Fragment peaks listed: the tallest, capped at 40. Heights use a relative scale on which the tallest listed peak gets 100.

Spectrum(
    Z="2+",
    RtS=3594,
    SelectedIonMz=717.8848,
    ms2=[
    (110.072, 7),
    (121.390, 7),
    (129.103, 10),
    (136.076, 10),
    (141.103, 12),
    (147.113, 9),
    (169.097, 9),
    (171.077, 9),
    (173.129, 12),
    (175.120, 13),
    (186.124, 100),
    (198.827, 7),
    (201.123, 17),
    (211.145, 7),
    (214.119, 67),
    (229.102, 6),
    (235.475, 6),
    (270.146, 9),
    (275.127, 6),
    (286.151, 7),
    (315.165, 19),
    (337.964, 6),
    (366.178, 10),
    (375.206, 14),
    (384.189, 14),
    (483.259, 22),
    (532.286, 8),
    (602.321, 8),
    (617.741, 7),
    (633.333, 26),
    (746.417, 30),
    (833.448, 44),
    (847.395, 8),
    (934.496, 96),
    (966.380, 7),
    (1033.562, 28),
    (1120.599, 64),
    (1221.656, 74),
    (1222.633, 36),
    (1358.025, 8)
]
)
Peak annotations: y1 175.120, y4 532.286, y5 633.333, y6 746.417, y7 833.448, y8 934.496, y9 1033.562, y10 1120.599, y11 1221.656, b2 214.119, b3 315.165, b6 602.321, y2-NH3 286.151, b4-H2O 384.189, b5-H2O 483.259, a2 186.124, int. VT-CO 173.129, int. VT 201.123
Leading candidate: NVTSVTSLTTQQR
How sure: 0.99
Lower-ranked matches: none found
Mods: none
Calculated monoisotopic mass: 1433.7474 Da
Mass error: +5.3 ppm
Backbone bonds with an ion: 9 of 12
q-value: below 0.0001
Protein: Myb-binding protein 1A (Mybbp1a, Q7TPV4)
Residues: 556-568
Organism: Mus musculus
Order not shown by the fragments: N1-V2, T10-Q12

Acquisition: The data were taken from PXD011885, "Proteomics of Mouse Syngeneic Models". Sample from Mus musculus. Sample conditions: strain: EL4; tumor type: T cell lymphoma; extract: membrane-enriched fraction. Protein digestion was performed with trypsin. Measured on Q Exactive (HCD).